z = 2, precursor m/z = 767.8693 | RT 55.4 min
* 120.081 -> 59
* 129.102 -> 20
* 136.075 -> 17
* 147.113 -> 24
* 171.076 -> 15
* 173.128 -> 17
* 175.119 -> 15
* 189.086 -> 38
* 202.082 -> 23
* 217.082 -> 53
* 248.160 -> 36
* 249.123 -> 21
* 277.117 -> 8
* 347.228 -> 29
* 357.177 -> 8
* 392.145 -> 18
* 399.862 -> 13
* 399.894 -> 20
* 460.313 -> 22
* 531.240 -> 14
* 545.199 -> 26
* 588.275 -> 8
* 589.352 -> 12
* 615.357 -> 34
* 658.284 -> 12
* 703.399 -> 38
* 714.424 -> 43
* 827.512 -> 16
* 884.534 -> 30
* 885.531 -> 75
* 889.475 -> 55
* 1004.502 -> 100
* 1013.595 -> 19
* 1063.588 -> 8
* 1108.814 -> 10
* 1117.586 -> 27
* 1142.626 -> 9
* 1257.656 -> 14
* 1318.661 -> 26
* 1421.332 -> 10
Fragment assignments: 147.113 y(1) | 248.160 y(2) | 347.228 y(3) | 460.313 y(4) | 589.352 y(5) | 703.399 y(6) | 889.475 y(7) | 1004.502 y(8) | 1117.586 y(9) | 1318.661 y(11) | 217.082 b(2) | 531.240 b(5) | 129.102 y(1)-H2O | 189.086 a(2) | 202.082 internal SN | 357.177 internal NEI | 545.199 internal DWNE
Peptide: SESNLDWNEIVTK (prob. 0.99)
Calculated monoisotopic mass: 1533.7311 Da
Precursor error: -4.6 ppm
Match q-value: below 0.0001
Neutral mass: 1533.724 Da
Stretches of unproven order: S1-E2, S3-N4
Probable second peptide in the scan: FEDEQGLVAQLQR [z=2] - 175.119 y(1) | 277.117 b(2) | 392.145 b(3) | 615.357 y(5) | 714.424 y(6) | 827.512 y(7) | 884.534 y(8)

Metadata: The biological source of the sample is Schistosoma mansoni. Sample details: material: esophageal fragment of adult worm; time: adult, 45 days after mouse infection. The digest was prepared with trypsin. Run on Q Exactive HF.